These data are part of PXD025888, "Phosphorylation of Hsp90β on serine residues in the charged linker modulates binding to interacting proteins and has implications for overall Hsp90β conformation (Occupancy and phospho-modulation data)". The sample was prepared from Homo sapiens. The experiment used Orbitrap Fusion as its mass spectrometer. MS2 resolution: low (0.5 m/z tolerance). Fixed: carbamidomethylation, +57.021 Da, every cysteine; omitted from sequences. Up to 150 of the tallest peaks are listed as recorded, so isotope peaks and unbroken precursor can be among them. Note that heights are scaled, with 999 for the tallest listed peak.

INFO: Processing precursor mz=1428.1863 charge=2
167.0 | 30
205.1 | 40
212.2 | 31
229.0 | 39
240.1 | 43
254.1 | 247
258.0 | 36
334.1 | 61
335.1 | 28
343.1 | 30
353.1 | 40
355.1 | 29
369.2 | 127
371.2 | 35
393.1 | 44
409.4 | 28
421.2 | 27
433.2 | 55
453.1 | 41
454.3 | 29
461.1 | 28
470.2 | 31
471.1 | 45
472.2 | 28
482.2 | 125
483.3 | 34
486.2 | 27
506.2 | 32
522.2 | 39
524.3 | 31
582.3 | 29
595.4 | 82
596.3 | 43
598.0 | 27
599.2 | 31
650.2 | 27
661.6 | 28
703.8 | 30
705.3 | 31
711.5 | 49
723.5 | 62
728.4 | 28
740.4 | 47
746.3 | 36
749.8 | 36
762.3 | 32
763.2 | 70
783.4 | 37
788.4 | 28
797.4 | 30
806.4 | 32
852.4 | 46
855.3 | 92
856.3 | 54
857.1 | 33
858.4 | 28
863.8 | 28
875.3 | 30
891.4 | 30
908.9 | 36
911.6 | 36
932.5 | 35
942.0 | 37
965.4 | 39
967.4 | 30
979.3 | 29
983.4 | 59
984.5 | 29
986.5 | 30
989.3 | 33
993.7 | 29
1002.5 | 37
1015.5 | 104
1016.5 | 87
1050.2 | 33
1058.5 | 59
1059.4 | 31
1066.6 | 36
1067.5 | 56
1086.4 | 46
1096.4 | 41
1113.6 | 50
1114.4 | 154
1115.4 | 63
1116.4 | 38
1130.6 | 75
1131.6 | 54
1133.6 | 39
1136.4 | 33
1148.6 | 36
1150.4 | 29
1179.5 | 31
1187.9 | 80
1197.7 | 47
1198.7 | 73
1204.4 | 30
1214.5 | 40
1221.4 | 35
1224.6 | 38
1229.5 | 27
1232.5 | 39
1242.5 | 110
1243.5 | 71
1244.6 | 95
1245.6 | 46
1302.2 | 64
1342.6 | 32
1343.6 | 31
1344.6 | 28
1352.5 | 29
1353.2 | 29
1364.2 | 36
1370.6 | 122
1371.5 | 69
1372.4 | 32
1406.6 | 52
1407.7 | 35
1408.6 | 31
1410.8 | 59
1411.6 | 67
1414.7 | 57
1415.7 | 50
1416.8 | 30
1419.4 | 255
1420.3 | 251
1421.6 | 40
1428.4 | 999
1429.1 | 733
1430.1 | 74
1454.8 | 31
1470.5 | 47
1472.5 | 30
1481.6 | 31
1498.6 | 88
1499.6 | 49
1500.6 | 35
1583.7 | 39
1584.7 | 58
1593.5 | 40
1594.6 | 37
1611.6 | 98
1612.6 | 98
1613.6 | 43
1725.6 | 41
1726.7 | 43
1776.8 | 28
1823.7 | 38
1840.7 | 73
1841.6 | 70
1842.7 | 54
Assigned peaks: y2 254.1, y3 369.2, y4 482.2, y5 595.4, y6 723.5, y7 852.4, y8 1015.5, y9 1130.6, y10 1244.6, b4 461.1, b6 740.4, b7 855.3, b8 983.4, b9 1114.4, b10 1242.5, b11 1370.6, b12 1498.6, b13 1611.6, b15 1840.7, y6-H2O 705.3, b8-H2O 965.4, b9-H2O 1096.4, b12-NH3 1481.6, b15-NH3 1823.7, a4 433.2, a10 1214.5, prec-H2O 2+ 1419.4, y4 M+1 483.3, y5 M+1 596.3, b7 M+1 856.3, b8 M+1 984.5, b9 M+1 1115.4, y9 M+1 1131.6, b10 M+1 1243.5, y10 M+1 1245.6, b11 M+1 1371.5, b12 M+1 1499.6, b13 M+1 1612.6, b15 M+1 1841.6
Candidates:
  EMAEIR[Label:13C(6)15N(4)]DQMQQQLNDYEQLLDVK[Label:13C(6)15N(2)]	99%
Modified residues: a heavy SILAC label on R6 and a heavy SILAC label on K23
Formula: C107[13C]12H193N27[15N]6O43S2
Calculated mass: 2854.3596 Da
Error: -0.5 ppm
Share of listed intensity explained: 33%
Bonds covered: 17 of 22
Protein: Lamin-B1 (LMNB1, P20700)
Taxon: Homo sapiens
Neutral mass: 2854.358 Da
Order not fixed by the main ion series: E1-E4, I5-R6, V22-K23